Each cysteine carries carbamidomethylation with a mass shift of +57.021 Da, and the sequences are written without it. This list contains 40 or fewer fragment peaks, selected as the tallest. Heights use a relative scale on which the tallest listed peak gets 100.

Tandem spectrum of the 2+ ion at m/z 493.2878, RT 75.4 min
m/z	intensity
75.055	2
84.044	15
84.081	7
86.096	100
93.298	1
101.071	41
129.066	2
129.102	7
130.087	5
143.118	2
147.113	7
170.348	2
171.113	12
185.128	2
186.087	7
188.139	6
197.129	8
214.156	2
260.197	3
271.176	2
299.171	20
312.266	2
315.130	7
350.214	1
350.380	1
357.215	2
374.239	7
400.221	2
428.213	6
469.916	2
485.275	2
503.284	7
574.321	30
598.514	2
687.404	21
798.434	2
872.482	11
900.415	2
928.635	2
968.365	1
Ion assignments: y1 +K at 147.11, y2 +L at 260.20, y3 +N at 374.24, y4 +E at 503.28, y5 +A at 574.32, y6 +I at 687.40, y8 +GQ at 872.48, b2 +LG at 171.11, b3 +Q at 299.17, y1-H2O at 129.10, y1-NH3 at 130.09, y3-NH3 at 357.22, y4-H2O at 485.28, y7-NH3 at 798.43, a2 at 143.12, a3 at 271.18, internal IA at 185.13, internal GQ at 186.09, internal AEN at 315.13, internal IAEN at 428.21, imm. E-H2O at 84.04, imm. K-NH3 at 84.08, imm. L/I at 86.10, imm. Q at 101.07
Matches: {"LGQIAENLK": "very strong"}
Modifications: none; Formula: C43H76N12O14; Monoisotopic mass: 984.5604 Da; Precursor mass error: +0.7 ppm; Intensity explained: 90%; Bond coverage: 8 of 8; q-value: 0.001; Order not shown by the fragments: none

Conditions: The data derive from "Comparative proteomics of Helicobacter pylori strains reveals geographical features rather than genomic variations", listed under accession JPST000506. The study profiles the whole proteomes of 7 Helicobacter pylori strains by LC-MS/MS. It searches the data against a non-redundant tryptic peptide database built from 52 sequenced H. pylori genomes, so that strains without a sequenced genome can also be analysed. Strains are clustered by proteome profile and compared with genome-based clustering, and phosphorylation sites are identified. Sample conditions: organism: Helicobacter pylori. Proteins were cut into peptides with trypsin.